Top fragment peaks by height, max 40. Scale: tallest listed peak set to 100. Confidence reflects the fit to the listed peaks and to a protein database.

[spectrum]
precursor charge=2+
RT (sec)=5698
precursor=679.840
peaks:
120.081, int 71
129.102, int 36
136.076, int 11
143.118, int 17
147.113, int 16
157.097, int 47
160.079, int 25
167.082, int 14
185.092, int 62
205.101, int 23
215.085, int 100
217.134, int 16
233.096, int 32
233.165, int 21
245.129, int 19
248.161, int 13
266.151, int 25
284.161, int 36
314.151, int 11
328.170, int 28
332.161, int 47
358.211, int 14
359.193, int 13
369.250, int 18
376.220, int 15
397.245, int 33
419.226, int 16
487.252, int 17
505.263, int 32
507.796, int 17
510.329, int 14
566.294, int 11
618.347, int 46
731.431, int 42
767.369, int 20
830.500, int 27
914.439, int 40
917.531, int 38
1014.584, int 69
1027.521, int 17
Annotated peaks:
147.113  y1 +K
248.161  y2 +T
419.226  y4 +NG
566.294  y5 +F
767.369  y7 +SN
914.439  y8 +F
1027.521  y9 +I
185.092  b2 +SP
332.161  b3 +F
129.102  y1-H2O
505.263  y9-H2O++
167.082  b2-H2O
314.151  b3-H2O
157.097  a2
358.211  internal PFI
120.081  imm. F
Rank 1: SPFIFSNFNGTK (99%)
Modified residues: none | Explained intensity: 40% | Bond coverage: 8 of 11 | Source protein: Oligoendopeptidase, M3 family (HMPREF0397_0887, D5RCF2) | Position in protein: 336-347 | Observed mass: 1357.665 Da
Looks chimeric with: MTLPSVIIEQTK, charge 2, m/z 680.38; its peaks: b2 233.096, y3 376.220, y5 618.347, y6 731.431, y7 830.500, y8 917.531, y9 1014.584

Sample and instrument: Sample from Fusobacterium nucleatum subsp. nucleatum ATCC 23726. Experimental condition: strain: ATCC 23726; material: cells; genome: NZ_CP028109.1. Enzymatic digestion was performed using trypsin. Acquisition details: instrument Orbitrap Fusion, fragmentation HCD.